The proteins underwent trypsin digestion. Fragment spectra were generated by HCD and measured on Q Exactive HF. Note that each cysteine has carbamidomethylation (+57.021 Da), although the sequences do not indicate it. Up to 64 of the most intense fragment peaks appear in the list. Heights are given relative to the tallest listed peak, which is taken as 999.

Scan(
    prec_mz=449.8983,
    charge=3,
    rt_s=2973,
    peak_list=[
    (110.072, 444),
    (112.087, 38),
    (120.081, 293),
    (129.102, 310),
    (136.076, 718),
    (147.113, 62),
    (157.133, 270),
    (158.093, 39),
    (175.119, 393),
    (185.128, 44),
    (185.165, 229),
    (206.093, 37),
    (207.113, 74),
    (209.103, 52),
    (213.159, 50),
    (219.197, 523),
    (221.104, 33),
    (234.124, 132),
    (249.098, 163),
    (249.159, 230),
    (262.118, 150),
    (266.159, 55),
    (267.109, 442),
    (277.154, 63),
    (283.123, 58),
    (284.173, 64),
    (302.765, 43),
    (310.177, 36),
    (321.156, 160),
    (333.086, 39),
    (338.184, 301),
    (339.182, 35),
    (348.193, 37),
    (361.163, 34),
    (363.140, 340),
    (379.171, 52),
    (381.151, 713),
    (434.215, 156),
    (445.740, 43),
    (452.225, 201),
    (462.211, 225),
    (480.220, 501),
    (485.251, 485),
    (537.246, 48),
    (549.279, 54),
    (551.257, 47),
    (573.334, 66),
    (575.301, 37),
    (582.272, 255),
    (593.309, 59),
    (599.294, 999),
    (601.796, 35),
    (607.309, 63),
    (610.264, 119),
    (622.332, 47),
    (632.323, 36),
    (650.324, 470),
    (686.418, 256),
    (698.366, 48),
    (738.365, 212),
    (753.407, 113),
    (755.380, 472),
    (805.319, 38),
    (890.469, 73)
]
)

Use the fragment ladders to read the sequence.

A precursor at m/z 449.8983 with charge 3+ means a neutral mass of 1346.673 Da.

y ions in order from the C-terminus, measured from water plus a proton (19.018):
y1 175.119: +156.101 = R
y2 338.184: +163.065 = Y
y3 485.251: +147.067 = F
y4 599.294: +114.043 = N
y5 698.366: +99.072 = V
y6 755.380: +57.014 = G
Taking the last y ion from MH+ leaves 592.30 = an unresolved gap

The b series is read from the N-terminus and starts from a proton (1.007):
b2 267.109: +266.102 = perhaps E + H (order unknown)
b3 381.151: +114.042 = N
b4 480.220: +99.069 = V
b5 593.309: +113.089 = L/I
b6 650.324: +57.015 = G

What the steps support is [gap 266.102]NVLGVNFYR; they leave the rest open. Leu and Ile weigh the same, so both are written L.

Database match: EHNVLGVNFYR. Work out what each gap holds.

Gap 266.102 -> EH (266.102)
Peptide mass: 1346.673 Da (calculated).

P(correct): 99%
Labelled peaks:
y1	175.119
y2	338.184
y3	485.251
y4	599.294
y5	698.366
y6	755.380
b2	267.109
b3	381.151
b4	480.220
b5	593.309
b6	650.324
y1-NH3	158.093
y2-NH3	321.156
y4-NH3	582.272
b2-H2O	249.098
b3-H2O	363.140
b4-H2O	462.211
a4	452.225
a6	622.332
internal VL-CO	185.165
internal VL	213.159
internal NF-CO	234.124
internal NF	262.118
imm H	110.072
imm R-NH3	112.087
imm F	120.081
imm Y	136.076